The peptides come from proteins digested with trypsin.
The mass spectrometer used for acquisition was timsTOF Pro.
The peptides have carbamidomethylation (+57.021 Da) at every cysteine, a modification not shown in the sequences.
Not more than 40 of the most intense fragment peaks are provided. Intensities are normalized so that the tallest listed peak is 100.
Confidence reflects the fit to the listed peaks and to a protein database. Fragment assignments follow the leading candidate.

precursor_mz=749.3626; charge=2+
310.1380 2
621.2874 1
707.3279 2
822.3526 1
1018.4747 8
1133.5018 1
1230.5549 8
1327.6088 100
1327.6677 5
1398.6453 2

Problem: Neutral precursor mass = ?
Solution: The m/z less the proton mass (1.00728), all multiplied by 2, is 1496.711 Da.

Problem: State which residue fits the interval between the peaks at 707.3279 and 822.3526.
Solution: The interval measures 115.0247 and matches aspartate (D), residue mass 115.0269.

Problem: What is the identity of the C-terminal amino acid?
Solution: Arginine [R].

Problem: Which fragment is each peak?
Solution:
m/z 310.1380: PPD internal
m/z 621.2874: PPDPVD internal
m/z 707.3279: y(5)+
m/z 822.3526: y(6)+
m/z 1018.4747: y(8)+
m/z 1133.5018: y(9)+
m/z 1230.5549: y(10)+
m/z 1327.6088: y(11)+
m/z 1398.6453: y(12)+

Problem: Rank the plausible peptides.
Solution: VAPPDPVDCVWSR, probability 99%

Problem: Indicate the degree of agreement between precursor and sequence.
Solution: With a calculated m/z of 749.3614, the error comes to +1.6 ppm.

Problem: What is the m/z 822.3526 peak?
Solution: The signal at m/z 822.3526 corresponds to y(6)+, namely the last 6 residues (DCVWSR), charge 1+.

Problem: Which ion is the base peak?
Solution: Assignment for m/z 1327.6088: y(11)+, i.e. the last 11 residues (PPDPVDCVWSR), charge 1+.